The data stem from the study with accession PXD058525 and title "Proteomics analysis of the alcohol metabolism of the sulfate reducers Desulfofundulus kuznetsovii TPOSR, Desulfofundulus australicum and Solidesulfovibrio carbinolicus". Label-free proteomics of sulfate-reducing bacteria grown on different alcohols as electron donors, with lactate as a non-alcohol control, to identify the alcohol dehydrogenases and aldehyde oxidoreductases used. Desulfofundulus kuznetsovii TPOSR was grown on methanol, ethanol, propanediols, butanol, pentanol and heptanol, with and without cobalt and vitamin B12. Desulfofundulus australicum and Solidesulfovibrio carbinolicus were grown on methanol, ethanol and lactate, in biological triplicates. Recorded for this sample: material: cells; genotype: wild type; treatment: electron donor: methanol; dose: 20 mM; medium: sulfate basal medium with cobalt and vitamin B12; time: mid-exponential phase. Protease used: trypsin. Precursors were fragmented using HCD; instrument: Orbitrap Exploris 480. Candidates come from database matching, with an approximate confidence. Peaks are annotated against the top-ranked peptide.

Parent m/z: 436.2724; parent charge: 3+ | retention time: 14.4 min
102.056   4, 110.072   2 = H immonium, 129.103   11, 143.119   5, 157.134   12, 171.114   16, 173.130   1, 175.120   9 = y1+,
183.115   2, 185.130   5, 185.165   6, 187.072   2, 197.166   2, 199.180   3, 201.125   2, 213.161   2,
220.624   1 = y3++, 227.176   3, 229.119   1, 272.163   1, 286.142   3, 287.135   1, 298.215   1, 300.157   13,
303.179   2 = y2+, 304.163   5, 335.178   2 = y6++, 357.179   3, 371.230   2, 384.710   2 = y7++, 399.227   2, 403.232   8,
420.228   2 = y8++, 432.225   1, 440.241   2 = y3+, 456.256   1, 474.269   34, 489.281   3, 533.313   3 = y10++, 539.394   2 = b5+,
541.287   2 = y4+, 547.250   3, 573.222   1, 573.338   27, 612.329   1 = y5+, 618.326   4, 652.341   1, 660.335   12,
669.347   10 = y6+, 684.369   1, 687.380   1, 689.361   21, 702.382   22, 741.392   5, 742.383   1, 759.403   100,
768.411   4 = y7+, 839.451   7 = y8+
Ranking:
  KILIAVGATHQR | fairly confident, 90%
PTMs: none
Calculated mass: 1305.7881 Da
Error: +5.6 ppm
Explained intensity: 12%
Backbone bonds with an ion: 9 of 11
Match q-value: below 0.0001
Source protein: NAD(P)/FAD-dependent oxidoreductase (C3Y92_04505, A0A4P6HHE8)
Position in protein: 133-144